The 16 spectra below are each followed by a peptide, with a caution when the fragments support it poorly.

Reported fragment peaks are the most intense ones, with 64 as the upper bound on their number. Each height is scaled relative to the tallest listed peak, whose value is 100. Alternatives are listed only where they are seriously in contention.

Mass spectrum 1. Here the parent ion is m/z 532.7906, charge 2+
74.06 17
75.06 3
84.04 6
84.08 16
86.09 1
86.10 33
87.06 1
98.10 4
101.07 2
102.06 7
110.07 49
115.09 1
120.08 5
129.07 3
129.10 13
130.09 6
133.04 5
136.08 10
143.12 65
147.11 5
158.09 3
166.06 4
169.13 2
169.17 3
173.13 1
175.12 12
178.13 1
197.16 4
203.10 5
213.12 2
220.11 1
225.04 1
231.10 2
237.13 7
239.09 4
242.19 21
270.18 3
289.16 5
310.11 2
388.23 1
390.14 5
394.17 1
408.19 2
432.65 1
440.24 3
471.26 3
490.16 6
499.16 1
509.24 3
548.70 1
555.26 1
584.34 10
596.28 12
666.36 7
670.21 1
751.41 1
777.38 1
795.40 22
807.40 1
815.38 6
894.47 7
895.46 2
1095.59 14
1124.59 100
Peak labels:
a1 143.12
Imm-L/I 86.10
y6 795.40
a2 242.19
y1 175.12
Imm-Y 136.08
y7 894.47
Imm-E 102.06
y5 666.36
Imm-E-H2O 84.04
b2 270.18
y1-NH3 158.09
Imm-Q 101.07
b6 777.38
Hits:
1. (cam)-IVESYQIR, leaning

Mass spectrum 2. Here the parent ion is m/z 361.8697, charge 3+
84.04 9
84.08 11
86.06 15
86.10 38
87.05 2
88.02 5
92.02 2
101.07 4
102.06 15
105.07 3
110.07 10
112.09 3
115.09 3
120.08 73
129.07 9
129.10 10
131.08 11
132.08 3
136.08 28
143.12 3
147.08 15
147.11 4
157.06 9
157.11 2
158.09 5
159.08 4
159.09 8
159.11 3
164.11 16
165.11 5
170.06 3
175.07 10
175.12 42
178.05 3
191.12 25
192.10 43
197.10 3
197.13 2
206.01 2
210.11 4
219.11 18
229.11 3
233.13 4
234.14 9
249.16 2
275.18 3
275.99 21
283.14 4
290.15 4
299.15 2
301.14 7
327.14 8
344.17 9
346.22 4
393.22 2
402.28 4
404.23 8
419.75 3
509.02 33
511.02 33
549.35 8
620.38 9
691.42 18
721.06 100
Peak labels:
Imm-F 120.08
y1 175.12
y6 691.42
a2 147.08
Imm-K-NH3 84.08
b2 175.07
y5 620.38
b2-H2O 157.06
y4 549.35
y1-NH3 158.09
y3 402.28
y6++ 346.22
AFA internal 290.15
y4++ 275.18
y7++ 419.75
Imm-R-NH3 112.09
y1-H2O 157.11
Hits:
1. SSAFAAFVKR, confident
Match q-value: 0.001 | Cleavage: one end was not made by the enzyme

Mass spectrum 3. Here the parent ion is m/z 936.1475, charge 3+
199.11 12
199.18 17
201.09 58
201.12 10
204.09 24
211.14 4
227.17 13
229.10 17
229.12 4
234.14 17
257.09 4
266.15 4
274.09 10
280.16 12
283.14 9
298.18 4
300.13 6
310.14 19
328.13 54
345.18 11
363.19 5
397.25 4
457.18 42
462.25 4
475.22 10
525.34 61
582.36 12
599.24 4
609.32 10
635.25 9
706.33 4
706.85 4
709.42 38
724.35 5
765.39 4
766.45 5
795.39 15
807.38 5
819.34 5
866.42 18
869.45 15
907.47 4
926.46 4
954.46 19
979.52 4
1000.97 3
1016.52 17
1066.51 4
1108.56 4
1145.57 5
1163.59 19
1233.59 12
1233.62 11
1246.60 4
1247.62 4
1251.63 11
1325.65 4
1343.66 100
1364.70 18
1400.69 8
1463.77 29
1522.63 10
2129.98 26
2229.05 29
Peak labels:
y12 1343.66
y5 525.34
y7 709.42
b12 1463.77
b7 954.46
b11 1364.70
a2 199.18
y9 1016.52
y8 869.45
b2 227.17
b10-H2O 1233.62
b10 1251.63
PTEF internal 475.22
PTEFC(cam) internal 635.25
y10 1145.57
b6 807.38
PPA internal 266.15
y6-NH3++ 298.18
y11 1246.60
y12-H2O 1325.65
SLVP internal 397.25
Hits:
1. LLEPH(cam)C(cam)FPLSLVPTEFC(cam)PSPPALK, tentative
2. LLE(cam)PHC(cam)FPLSLVPTEFC(cam)PSPPALK, doubtful
Same sequence; the site is what is uncertain.

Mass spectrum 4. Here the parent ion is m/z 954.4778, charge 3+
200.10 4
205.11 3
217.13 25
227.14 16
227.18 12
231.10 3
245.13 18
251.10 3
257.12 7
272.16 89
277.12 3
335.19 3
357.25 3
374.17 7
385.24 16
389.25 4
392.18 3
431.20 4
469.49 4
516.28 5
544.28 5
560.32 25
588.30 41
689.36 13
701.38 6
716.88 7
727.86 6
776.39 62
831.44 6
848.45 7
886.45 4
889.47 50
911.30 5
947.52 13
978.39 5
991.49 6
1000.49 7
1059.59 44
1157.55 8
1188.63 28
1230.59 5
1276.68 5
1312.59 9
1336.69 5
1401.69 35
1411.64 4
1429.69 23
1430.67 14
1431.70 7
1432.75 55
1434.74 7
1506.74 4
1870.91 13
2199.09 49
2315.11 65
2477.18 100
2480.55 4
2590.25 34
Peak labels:
y22 2477.18
b3 272.16
y7 776.39
y13 1432.75
y8 889.47
y20 2199.09
y10 1059.59
a13 1401.69
y23 2590.25
y11 1188.63
y5 560.32
PF-CO internal 217.13
b13 1429.69
PF internal 245.13
b4 385.24
y17 1870.91
y6 689.36
LL internal 227.18
b12-H2O 1312.59
y21++ 1157.55
PFE internal 374.17
y13++ 716.88
y18-NH3++ 991.49
y22-NH3++ 1230.59
PFEGL internal 544.28
PFEG internal 431.20
y3 389.25
LYD internal 392.18
FE internal 277.12
Hits:
1. SALLYDSLQTESVPFEGLLSEGNTIR, carrying a sodium ion in place of a proton (+21.982 Da) at an undetermined site, fairly confident

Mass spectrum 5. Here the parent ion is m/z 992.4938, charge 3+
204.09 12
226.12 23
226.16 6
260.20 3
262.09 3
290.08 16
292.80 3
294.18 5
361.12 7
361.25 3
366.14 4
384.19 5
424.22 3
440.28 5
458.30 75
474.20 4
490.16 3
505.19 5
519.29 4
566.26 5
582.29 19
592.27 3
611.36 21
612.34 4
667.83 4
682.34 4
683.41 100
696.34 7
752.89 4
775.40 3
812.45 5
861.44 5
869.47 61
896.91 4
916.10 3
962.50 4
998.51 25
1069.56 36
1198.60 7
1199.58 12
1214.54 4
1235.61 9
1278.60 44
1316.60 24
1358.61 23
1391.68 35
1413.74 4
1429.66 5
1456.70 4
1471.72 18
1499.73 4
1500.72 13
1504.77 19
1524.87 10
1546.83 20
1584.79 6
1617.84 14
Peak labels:
y6 683.41
y4 458.30
y8 869.47
b13 1278.60
y10 1069.56
b14 1391.68
y9 998.51
PQ internal 226.12
y12 1358.61
b6 611.36
b15 1504.77
y13 1471.72
C(cam)E internal 290.08
b16 1617.84
b14++ 696.34
C(cam)EA internal 361.12
y11 1198.60
y14 1584.79
b2 226.16
b8 861.44
y4-H2O 440.28
PQSA internal 384.19
y7 812.45
b9 962.50
b15++ 752.89
LC(cam)EA internal 474.20
C(cam)EAE internal 490.16
C(cam)E-CO internal 262.09
y2 260.20
y3 361.25
b4-NH3 424.22
Hits:
1. KPQSAVYSTGSN(deam)GILLC(cam)EAEGEPQPTIK, fairly confident
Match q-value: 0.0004

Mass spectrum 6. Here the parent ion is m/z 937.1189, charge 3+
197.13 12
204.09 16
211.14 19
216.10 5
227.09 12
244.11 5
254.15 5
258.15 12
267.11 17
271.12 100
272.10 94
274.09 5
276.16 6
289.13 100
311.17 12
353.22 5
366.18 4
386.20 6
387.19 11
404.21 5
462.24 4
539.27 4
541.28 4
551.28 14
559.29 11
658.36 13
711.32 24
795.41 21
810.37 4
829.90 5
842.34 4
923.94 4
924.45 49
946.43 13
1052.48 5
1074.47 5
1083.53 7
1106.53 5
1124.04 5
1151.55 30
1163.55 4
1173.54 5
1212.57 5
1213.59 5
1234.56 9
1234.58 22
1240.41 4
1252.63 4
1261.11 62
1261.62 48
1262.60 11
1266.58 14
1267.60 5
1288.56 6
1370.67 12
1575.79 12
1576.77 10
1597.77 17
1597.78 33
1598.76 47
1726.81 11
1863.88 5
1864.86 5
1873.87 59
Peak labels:
b2-H2O 271.12
b2 289.13
b2-NH3 272.10
y21++ 1261.11
y9 1151.55
y5 711.32
PL internal 211.14
y4 551.28
y10 1266.58
PVNTFV internal 658.36
y2-H2O 258.15
PV internal 197.13
PVN internal 311.17
y13 1575.79
y14 1726.81
PVNTF internal 559.29
y3-NH3 387.19
b10 1234.56
b9 1083.53
y2 276.16
y3-H2O 386.20
y20++ 1212.57
y3 404.21
b21++ 1267.60
y8 1052.48
NT internal 216.10
b14++ 829.90
y15 1863.88
VNTF internal 462.24
y6 810.37
y15-NH3++ 923.94
Hits:
1. C(cam)KPVNTFVHEPLVDVQNVC(cam)FQEK plus a sodium ion in place of a proton (+21.982 Da), site not determined, fairly confident

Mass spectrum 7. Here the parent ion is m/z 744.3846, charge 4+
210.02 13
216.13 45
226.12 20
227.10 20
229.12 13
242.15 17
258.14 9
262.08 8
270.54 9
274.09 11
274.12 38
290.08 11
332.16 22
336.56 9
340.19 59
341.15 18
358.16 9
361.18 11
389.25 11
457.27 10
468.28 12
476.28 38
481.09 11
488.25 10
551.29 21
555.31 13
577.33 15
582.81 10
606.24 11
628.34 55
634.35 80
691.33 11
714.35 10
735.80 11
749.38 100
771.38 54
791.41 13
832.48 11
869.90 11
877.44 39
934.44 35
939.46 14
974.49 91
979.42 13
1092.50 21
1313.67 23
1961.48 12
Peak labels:
y7 749.38
y9 974.49
y6 634.35
PEL internal 340.19
y17+++ 628.34
SK internal 216.13
y8 877.44
y4 476.28
y12 1313.67
b2 332.16
b8 1092.50
PQ internal 226.12
PE internal 227.10
PQD internal 341.15
LQ internal 242.15
y5 577.33
b7 979.42
KPEL internal 468.28
y3 389.25
KE internal 258.14
TC(cam) internal 262.08
Hits:
1. IW(diox)ETC(cam)KELLQLSKPELPQDGTSTLR, tentative

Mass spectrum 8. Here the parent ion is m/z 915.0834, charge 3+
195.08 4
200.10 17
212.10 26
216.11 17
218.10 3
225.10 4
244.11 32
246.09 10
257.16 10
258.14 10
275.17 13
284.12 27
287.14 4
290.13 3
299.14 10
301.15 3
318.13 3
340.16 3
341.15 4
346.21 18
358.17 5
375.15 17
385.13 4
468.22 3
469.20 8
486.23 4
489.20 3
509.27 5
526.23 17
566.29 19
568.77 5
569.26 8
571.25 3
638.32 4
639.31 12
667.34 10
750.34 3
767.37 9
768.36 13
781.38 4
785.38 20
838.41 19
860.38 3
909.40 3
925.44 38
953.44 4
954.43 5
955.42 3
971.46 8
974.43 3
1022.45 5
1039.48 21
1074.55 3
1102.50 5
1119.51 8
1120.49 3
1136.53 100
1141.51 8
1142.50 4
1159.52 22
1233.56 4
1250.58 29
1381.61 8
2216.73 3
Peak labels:
y11 1136.53
y9 925.44
y12 1250.58
b3-NH3 284.12
NP internal 212.10
b11 1159.52
y10 1039.48
b8 785.38
y5 566.29
y8 838.41
y3 346.21
b2 200.10
WMG internal 375.15
b6-NH3 526.23
b8-NH3 768.36
y2 275.17
b7-NH3 639.31
MN internal 246.09
y6 667.34
y2-H2O 257.16
y2-NH3 258.14
b8-H2O 767.37
y11-NH3 1119.51
b9 971.46
b5-NH3 469.20
b11-H2O 1141.51
y13 1381.61
b4 358.17
y11++ 568.77
b10 1102.50
y4 509.27
b9-NH3 954.43
y10-NH3 1022.45
TGQ internal 287.14
y12-NH3 1233.56
b4-NH3 341.15
y7 781.38
b11-NH3 1142.50
b9-H2O 953.44
b7-H2O 638.32
b5 486.23
WM-CO internal 290.13
b5-H2O 468.22
b4-H2O 340.16
b3 301.15
PNSGNT internal 571.25
y20-NH3++ 1120.49
WM internal 318.13
MN-CO internal 218.10
Hits:
1. QATGQGLEWMGW(ox)MNPNSGNTGYAQK isolated at M+1, tentative
2. QATGQGLEWMGWM(ox)NPNSGNTGYAQK isolated at M+1, doubtful
Same sequence; the site is what is uncertain.

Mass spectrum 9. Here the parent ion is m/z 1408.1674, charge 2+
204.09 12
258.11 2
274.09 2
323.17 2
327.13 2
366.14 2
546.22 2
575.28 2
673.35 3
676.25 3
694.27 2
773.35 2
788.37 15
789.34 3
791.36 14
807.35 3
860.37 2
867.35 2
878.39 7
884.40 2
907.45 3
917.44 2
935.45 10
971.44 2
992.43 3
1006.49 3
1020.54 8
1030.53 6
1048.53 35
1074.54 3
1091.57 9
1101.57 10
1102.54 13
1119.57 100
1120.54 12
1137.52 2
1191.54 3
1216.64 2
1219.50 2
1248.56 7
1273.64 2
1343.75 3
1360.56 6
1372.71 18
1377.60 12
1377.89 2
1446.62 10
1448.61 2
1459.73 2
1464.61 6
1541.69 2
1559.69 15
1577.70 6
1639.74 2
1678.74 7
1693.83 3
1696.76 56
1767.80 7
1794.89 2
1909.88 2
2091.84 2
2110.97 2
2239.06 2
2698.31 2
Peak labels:
b10 1119.57
y16 1696.76
b9 1048.53
b13 1372.71
b7 788.37
b10-NH3 1102.54
b8 935.45
b10-H2O 1101.57
a10 1091.57
a9 1020.54
b23++ 1248.56
y17 1767.80
y16-H2O 1678.74
b9-H2O 1030.53
a8 907.45
b16 1693.83
b6 673.35
b8-H2O 917.44
b20 2110.97
b14 1459.73
b17 1794.89
PGVSSF internal 575.28
b21 2239.06
b12 1273.64
QE internal 258.11
b11 1216.64
Hits:
1. KLSENTDFLAPGVSSFTDSNQQESIT, confident
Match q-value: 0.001 | Cleavage: one end was not made by the enzyme

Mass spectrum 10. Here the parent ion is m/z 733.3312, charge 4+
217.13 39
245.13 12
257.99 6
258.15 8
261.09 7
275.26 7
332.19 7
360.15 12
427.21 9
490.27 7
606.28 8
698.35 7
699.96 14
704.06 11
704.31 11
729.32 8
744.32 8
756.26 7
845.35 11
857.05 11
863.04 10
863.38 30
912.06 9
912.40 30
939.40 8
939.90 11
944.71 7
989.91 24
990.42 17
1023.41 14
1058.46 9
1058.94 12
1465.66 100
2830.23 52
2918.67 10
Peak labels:
prec++ 1465.66
y26+++ M+1 912.40
y19++ 989.91
y10 1023.41
PFD internal 360.15
y18++ M+1 939.90
y16++ 845.35
y25+++ 863.04
y26+++ 912.06
y20++ 1058.46
y2-NH3 258.15
y18++ 939.40
y14++ 744.32
y3 332.19
y5 490.27
Hits:
1. VPFDAATLHTSTAMAAQH(cam)GMDDDGTGQK, doubtful

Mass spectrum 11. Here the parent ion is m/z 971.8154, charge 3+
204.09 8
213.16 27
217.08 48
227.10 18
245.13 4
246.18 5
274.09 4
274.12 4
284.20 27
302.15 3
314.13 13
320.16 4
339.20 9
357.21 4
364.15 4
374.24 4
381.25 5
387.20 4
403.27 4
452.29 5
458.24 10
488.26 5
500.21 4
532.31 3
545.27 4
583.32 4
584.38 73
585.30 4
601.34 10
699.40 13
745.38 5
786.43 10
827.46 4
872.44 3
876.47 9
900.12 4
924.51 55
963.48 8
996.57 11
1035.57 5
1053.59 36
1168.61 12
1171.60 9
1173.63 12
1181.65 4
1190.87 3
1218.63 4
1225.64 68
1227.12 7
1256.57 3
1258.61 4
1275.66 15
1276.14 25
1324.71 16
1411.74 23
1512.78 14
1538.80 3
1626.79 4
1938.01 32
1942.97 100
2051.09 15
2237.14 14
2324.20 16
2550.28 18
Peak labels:
y9 924.51
b2 217.08
y17 1938.01
y22 2550.28
y20 2324.20
y18 2051.09
y22++ 1275.66
y19 2237.14
PES internal 314.13
y16++ 876.47
y21++ 1227.12
y11 1181.65
y8 827.46
PESW internal 500.21
y21-NH3++ 1218.63
b3 364.15
DLK internal 357.21
y14 1538.80
Hits:
1. SEFPESWLWNVEDLKEPPKN(-nh3)GISTK, doubtful

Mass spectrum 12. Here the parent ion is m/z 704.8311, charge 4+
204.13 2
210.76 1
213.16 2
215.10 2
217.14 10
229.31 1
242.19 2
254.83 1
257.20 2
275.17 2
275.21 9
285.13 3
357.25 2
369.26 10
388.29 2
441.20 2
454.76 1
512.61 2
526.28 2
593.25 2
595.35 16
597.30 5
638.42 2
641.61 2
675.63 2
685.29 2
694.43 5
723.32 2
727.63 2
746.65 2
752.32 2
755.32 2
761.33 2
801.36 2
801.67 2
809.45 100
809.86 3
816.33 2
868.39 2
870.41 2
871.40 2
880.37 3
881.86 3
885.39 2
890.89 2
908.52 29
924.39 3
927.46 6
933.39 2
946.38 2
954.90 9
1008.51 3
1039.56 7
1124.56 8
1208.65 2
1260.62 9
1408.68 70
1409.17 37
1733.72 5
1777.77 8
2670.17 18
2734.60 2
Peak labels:
b7 809.45
b8 908.52
b22 2670.17
b5 595.35
b3 369.26
y15++ 954.90
y2 275.21
y14 1777.77
b9 1039.56
b6 694.43
FH internal 285.13
y14-H2O++ 880.37
b2 213.16
b19+++ 761.33
LK internal 242.19
PEVD internal 441.20
VD internal 215.10
b16+++ 641.61
y3 388.29
b18+++ 727.63
y14+++ 593.25
y11++ 723.32
y15-NH3++ 946.38
y2-H2O 257.20
b8++ 454.76
Hits:
1. LVRPEVDVMC(cam)TAFHDNEETFLKK plus a calcium ion in place of two protons (+37.947 Da), site not determined, fairly confident

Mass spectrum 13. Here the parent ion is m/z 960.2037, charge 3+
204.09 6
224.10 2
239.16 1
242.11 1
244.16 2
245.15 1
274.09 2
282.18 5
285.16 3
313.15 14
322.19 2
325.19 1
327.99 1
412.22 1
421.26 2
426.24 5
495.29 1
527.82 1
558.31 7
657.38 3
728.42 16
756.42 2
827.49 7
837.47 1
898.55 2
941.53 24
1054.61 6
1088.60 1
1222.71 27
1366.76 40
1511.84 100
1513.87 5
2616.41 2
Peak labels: no assignments
Hits: unidentified

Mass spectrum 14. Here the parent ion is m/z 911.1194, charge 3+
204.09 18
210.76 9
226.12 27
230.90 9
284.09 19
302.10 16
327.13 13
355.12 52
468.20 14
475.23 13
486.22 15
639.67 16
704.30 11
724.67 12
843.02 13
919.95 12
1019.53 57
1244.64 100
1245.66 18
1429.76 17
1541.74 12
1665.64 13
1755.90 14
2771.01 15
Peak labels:
y10 1244.64
y8 1019.53
b4-H2O 355.12
PQ internal 226.12
b3-H2O 284.09
y12 1429.76
b3 302.10
b5 486.22
b5-H2O 468.20
Hits:
1. EGDALELTC(cam)EAIGKPQP(ox)VM(ox)VTWVR, doubtful

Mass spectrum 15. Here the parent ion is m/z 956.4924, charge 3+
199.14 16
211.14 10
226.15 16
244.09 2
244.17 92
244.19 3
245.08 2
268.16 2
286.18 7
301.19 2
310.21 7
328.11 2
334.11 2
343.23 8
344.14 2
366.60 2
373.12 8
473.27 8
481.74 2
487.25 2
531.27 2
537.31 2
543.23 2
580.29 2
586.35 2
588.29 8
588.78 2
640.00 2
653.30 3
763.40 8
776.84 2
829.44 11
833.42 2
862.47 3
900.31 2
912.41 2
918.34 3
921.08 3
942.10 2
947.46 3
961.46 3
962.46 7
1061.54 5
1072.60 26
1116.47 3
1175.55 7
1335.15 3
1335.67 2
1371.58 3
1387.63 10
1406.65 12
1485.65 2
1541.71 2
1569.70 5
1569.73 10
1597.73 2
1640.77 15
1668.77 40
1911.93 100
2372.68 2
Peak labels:
y2 244.17
y9 1072.60
b2 199.14
y2-H2O 226.15
PLVY internal 473.27
y6 763.40
b3 286.18
PLV internal 310.21
b13 1569.70
y7 862.47
y22++ 1335.15
b9 1116.47
b3-H2O 268.16
a13 1541.71
SMD internal 334.11
y4 487.25
b13-NH3++ 776.84
Hits:
1. VVSMDENFH(cam)PLNELIPLVYIQDPK, doubtful
2. VVSMDE(cam)NFHPLNELIPLVYIQDPK, doubtful
3. VVSMD(cam)ENFHPLNELIPLVYIQDPK, doubtful
Same sequence; the site is what is uncertain.

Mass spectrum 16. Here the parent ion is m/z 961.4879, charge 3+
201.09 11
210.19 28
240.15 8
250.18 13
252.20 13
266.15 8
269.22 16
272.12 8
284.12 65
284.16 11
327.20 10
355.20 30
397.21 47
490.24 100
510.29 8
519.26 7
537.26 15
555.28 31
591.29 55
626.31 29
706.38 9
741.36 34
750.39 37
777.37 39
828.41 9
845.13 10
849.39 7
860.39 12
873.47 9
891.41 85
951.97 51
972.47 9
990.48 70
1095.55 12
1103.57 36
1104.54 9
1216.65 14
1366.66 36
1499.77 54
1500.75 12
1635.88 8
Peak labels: no assignments
Hits: unassigned

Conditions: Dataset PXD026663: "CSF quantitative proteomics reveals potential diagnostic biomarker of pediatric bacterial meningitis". This one is from Homo sapiens. The sample was digested using trypsin. Spectrometer: Q Exactive. The peak lists were processed by MaxQuant, which moves fragments of known charge to their 1+ m/z.